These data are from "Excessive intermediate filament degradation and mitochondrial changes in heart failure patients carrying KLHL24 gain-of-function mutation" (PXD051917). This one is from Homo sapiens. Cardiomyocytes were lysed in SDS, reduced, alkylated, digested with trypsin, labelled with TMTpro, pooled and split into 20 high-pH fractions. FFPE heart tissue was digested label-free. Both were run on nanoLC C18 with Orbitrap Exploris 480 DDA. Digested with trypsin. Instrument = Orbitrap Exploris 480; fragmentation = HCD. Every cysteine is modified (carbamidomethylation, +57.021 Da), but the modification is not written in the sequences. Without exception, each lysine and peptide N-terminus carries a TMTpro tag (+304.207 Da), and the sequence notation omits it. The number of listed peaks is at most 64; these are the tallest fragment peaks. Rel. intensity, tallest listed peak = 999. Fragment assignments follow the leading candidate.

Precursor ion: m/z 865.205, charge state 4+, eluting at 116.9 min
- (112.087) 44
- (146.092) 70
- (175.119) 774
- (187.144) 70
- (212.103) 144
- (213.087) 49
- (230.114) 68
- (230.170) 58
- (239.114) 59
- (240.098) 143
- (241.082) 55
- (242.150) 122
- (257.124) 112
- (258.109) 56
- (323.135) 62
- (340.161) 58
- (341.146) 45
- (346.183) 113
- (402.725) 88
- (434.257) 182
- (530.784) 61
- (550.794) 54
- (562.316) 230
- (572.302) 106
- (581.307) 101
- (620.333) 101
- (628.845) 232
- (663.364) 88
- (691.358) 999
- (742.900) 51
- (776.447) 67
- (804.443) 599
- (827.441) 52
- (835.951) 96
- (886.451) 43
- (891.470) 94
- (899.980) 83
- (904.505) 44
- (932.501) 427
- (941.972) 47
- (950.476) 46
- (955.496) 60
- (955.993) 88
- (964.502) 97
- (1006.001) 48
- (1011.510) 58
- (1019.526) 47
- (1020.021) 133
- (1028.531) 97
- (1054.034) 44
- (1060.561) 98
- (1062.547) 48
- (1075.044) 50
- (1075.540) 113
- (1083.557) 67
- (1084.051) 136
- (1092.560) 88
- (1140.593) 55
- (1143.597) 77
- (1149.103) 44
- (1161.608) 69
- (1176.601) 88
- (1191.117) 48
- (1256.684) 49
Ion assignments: y1 175.119, y11 1256.684, y11 2+ 628.845, y13 2+ 742.900, y15 2+ 835.951, y16 2+ 899.980, y17 2+ 964.502, y18 2+ 1028.531, y19 2+ 1092.560, y20 2+ 1149.103, b1 434.257, b2 562.316, b3 691.358, b4 804.443, b5 932.501, b6 1060.561, b7 1161.608, y11-NH3 2+ 620.333, y15-NH3 2+ 827.441, y16-NH3 2+ 891.470, y17-H2O 2+ 955.496, y17-NH3 2+ 955.993, y18-H2O 2+ 1019.526, y18-NH3 2+ 1020.021, y19-H2O 2+ 1083.557, y19-NH3 2+ 1084.051, y20-NH3 2+ 1140.593, y21-NH3 2+ 1191.117, b7-H2O 1143.597, a3 663.364, a4 776.447, a5 904.505, int(QT-H2O) 212.103, int(QT) 230.114, int(QE-H2O) 240.098, int(LQ) 242.150, int(QQ) 257.124, int(QE) 258.109, immonium R-NH3 112.087
Call: EQELQQTLQQEQSVLDQLRGEAEAARR
How sure: 0.99
Mods: only the fixed ones | Theoretical neutral mass: 3456.7882 Da | Matched intensity: 79% | Bond coverage: 15 of 26 | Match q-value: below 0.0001 | Source protein: Plectin (PLEC, Q15149) | Observed mass: 3456.791 Da | Residues the ladder does not order: S13-V14, L15-D16, Q17-R26